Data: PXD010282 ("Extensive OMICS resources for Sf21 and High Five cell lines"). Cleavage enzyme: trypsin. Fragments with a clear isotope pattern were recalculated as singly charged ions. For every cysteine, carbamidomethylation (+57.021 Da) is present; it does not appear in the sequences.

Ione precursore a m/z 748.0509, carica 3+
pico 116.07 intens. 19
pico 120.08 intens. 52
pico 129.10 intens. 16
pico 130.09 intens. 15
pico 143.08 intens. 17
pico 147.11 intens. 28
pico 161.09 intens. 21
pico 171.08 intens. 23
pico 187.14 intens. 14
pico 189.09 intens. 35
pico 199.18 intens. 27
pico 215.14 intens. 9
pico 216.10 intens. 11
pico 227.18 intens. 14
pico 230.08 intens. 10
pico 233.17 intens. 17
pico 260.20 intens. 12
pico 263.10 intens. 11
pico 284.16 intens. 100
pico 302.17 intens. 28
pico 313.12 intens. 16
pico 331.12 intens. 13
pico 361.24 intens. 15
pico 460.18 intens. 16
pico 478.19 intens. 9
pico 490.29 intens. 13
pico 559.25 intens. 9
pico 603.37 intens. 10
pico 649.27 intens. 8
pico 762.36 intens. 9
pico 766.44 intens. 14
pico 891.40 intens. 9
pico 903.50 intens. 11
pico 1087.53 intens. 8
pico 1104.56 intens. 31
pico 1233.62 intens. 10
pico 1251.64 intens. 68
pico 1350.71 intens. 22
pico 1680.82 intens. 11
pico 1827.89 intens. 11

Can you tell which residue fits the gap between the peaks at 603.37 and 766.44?
A gap of 163.07 fits tyrosine (Y), residue mass 163.06.

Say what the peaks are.
284.16 b3-H2O+, 1251.64 y10+, 120.08 F immonium, 189.09 b2+, 1104.56 y9+, 147.11 y1+, 302.17 b3+, 199.18 int(IL-CO), 171.08 b2-H2O+, 1350.71 y11+, 161.09 a2+, 129.10 y1-H2O+, 313.12 int(DNT-H2O), 130.09 y1-NH3+, 361.24 y3+, 187.14 int(TI-CO), 766.44 y6+, 227.18 int(IL), 331.12 int(DNT), 490.29 y4+, 260.20 y2+, 1827.89 y15+, 216.10 int(NT), 903.50 y7+, 1680.82 y14+, 263.10 int(FD), 230.08 int(DN), 603.37 y5+, 1233.62 y10-H2O+, 215.14 int(TI), 478.19 int(FDNT)

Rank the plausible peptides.
STILFDNTVFSNHYIETLK
Certainty: 0.99
Other candidates: none found

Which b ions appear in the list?
b2 and b3.

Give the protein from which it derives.
E3 UFM1-protein ligase 1 homolog (SFRICE_013992, A0A2H1VZ84, Spodoptera frugiperda), residues 348 to 366; number of other genes with the same peptide: 1.